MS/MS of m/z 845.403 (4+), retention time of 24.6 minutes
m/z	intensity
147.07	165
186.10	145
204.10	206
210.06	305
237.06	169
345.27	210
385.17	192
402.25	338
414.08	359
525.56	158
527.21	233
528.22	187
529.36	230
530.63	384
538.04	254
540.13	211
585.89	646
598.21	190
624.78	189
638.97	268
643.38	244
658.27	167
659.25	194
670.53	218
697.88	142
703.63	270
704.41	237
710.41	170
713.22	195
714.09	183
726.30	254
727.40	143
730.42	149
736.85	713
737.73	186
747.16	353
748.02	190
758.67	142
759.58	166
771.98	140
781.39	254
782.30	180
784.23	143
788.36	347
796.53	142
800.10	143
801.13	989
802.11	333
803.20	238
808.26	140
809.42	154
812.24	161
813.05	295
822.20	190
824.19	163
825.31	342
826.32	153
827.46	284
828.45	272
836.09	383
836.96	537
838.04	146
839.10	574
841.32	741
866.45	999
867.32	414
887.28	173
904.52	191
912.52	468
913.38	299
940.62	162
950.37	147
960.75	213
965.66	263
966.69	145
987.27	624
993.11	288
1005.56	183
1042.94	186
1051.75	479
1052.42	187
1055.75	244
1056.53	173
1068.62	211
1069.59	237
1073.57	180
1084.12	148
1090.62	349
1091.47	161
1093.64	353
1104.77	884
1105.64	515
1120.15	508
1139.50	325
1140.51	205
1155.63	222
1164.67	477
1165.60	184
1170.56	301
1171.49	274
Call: LLRDPADASEAHESSSRGEAGAPGEEDIQGPTK via the M+1 peak, probability 85%
Modified residues: none | Calculated monoisotopic mass: 3376.5767 Da | Order not fixed by the main ion series: L1-D7, A8-E10, S14-G18, E19-A22, E26-D27, I28-Q29, P31-T32
Explained peaks: 147.07 -> y1, 345.27 -> y3, 402.25 -> y4, 643.38 -> y6, 887.28 -> y8, 1073.57 -> y10, 1170.56 -> y11, 585.89 -> y11 2+, 987.27 -> y20 2+, 1051.75 -> y21 2+, 1120.15 -> y22 2+, 1155.63 -> y23 2+, 866.45 -> y26 3+, 781.39 -> b7, 1068.62 -> b10, 1139.50 -> b11, 638.97 -> b12 2+, 703.63 -> b13 2+, 940.62 -> b18 2+, 1104.77 -> b22 2+, 736.85 -> b22 3+, 788.36 -> b24 3+, 747.16 -> y22 3+ or b14 2+, 1140.51 -> b11 isotope, 1171.49 -> y11 isotope

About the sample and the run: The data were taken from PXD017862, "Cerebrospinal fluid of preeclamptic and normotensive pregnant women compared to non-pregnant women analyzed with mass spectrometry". The sample originates from Homo sapiens. Sample conditions: material: cerebrospinal fluid. Enzyme: trypsin. Data were collected with HCD fragmentation on Orbitrap Fusion Lumos. MS2 resolution: low (0.5 m/z tolerance).